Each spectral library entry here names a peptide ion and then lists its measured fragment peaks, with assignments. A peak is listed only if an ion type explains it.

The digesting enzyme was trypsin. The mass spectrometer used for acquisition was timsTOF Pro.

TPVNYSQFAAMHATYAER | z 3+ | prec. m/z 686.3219
311.169 14 internal PVN
365.142 12 internal NYS
424.204 24 y_7^2
538.257 24 y_4
557.267 13 b_5-H2O
561.260 24 internal PVNYS
639.308 51 y_5
710.344 100 y_6
741.840 50 y_13^2
823.367 19 y_14^2
847.403 77 y_7
871.386 16 y_15-H2O^2
978.443 28 y_8
1049.488 34 y_9
1120.510 41 y_10
1267.578 64 y_11
1627.724 21 y_14-H2O
1759.781 83 y_15
1840.825 12 y_16-H2O
1955.901 44 y_17
2056.943 67 parent
Estimated confidence: 99%

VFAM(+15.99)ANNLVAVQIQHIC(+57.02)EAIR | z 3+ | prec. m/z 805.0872
536.257 25 b_5
631.289 20 y_5-NH3
648.309 38 y_5
761.396 25 y_6
882.475 19 y_15^2
898.453 81 y_7
1366.721 37 y_11
1437.754 100 y_12
1536.825 78 y_13
1649.908 25 y_14
1860.983 20 y_16-NH3
1949.032 68 y_17
2032.076 18 y_18-CH4SO
2096.068 30 y_18
2103.095 39 y_19-CH4SO
Estimated confidence: 99%

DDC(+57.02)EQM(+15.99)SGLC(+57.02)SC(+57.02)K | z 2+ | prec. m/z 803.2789
307.140 86 y_2
391.089 88 b_3
554.205 49 y_4
667.292 37 y_5
724.308 100 y_6
1086.437 50 y_9
1215.468 85 y_10
Estimated confidence: 99%